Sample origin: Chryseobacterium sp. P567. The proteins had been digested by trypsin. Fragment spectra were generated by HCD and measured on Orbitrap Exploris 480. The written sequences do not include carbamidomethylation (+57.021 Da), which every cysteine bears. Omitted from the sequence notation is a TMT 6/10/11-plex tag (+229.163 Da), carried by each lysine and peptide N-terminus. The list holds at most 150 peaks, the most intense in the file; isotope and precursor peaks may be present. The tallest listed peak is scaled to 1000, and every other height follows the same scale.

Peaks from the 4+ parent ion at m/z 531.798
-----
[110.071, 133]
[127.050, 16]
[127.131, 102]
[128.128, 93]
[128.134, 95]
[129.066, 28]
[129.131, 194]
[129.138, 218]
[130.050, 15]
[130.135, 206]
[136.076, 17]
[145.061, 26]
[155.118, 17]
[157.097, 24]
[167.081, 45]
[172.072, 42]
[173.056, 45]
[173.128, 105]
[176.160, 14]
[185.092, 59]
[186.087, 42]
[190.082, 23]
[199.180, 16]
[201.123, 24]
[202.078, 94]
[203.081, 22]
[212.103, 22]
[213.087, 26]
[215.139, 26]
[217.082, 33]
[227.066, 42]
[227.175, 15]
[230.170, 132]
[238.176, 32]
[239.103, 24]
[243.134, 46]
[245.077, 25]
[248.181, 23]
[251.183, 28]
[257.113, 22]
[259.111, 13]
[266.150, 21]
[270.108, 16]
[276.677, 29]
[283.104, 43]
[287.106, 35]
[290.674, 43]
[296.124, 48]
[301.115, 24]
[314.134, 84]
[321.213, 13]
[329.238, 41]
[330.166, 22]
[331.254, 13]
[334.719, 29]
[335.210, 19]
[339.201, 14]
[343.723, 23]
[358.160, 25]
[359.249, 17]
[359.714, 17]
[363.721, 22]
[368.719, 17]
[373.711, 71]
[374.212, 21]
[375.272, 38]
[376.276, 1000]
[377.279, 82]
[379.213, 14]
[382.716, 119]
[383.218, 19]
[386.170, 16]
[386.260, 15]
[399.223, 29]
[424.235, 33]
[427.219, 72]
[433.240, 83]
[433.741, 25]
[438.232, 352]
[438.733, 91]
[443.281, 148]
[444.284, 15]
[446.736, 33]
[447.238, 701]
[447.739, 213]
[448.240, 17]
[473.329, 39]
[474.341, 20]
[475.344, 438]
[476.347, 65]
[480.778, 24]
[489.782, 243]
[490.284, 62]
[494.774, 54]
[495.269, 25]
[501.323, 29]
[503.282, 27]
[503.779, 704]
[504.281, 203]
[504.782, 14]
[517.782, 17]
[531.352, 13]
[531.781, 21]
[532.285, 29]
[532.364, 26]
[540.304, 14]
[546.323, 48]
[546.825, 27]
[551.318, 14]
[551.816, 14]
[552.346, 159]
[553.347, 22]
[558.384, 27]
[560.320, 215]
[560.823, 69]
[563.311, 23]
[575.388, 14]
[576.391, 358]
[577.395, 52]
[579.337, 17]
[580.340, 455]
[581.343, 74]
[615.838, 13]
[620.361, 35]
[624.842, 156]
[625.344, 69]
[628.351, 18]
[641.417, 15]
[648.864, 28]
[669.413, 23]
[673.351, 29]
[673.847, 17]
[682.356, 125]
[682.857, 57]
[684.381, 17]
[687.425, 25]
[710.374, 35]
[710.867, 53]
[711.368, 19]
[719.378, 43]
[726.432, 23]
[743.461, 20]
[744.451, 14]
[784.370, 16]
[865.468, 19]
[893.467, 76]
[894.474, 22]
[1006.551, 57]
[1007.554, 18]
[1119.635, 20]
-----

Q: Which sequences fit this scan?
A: VNHPSEILEDGQTVK
Reliability: 0.99

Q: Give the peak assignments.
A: 110.071 is Imm-H, 127.131 is tag reporter, 128.128 is tag reporter, 128.134 is tag reporter, 129.131 is tag reporter, 129.138 is tag reporter, 130.135 is tag reporter, 145.061 is internal DG-28, 157.097 is internal PS-28, 167.081 is internal PS-18, 173.056 is internal DG, 173.128 is internal TV-28, 185.092 is internal PS, 186.087 is internal GQ, 199.180 is internal IL-28, 201.123 is internal TV, 215.139 is internal EI-28, 217.082 is internal SE, 227.066 is internal ED-18, 227.175 is internal IL, 230.170 is whole tag, 238.176 is y(2)(2+), 243.134 is internal EI, 245.077 is internal ED, 290.674 is b(3)(2+), 296.124 is internal PSE-18, 301.115 is internal DGQ, 314.134 is internal PSE, 329.238 is b(1), 330.166 is internal SEI, 339.201 is b(4)(2+), 343.723 is y(4)-18(2+), 358.160 is internal LED, 359.249 is y(1)-17, 373.711 is b(5)-18(2+), 374.212 is b(5)-18(2+)+i, 376.276 is y(1), 377.279 is y(1)+i, 382.716 is b(5)(2+), 383.218 is b(5)(2+)+i, 427.219 is internal PSEI, 438.232 is b(6)-18(2+), 438.733 is b(6)-18(2+)+i, 443.281 is b(2), 444.284 is b(2)+i, 447.238 is b(6)(2+), 447.739 is b(6)(2+)+i, 448.240 is b(6)(2+)+2i, 475.344 is y(2), 476.347 is y(2)+i, 494.774 is b(7)-18(2+), 495.269 is b(7)-17(2+), 503.779 is b(7)(2+), 504.281 is b(7)(2+)+i, 504.782 is b(7)(2+)+2i, 540.304 is internal PSEIL, 551.318 is b(8)-18(2+), 551.816 is b(8)-18(2+)+i, 552.346 is a(3), 553.347 is a(3)+i, 558.384 is y(3)-18, 560.320 is b(8)(2+), 560.823 is b(8)(2+)+i, 563.311 is b(3)-17, 576.391 is y(3), 577.395 is y(3)+i, 580.340 is b(3), 581.343 is b(3)+i, 615.838 is b(9)-18(2+), 624.842 is b(9)(2+), 625.344 is b(9)(2+)+i, 673.351 is b(10)-18(2+), 673.847 is b(10)-18(2+)+i, 682.356 is b(10)(2+), 682.857 is b(10)(2+)+i, 687.425 is y(4)-17, 710.867 is b(11)(2+), 711.368 is b(11)(2+)+i, 743.461 is y(5)-18, 744.451 is y(5)-17, 865.468 is a(6), 893.467 is b(6), 894.474 is b(6)+i, 1006.551 is b(7), 1007.554 is b(7)+i, 1119.635 is b(8)

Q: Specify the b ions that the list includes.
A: b1, b2, b3, b4, b5, b6, b7, b8, b9, b10 and b11.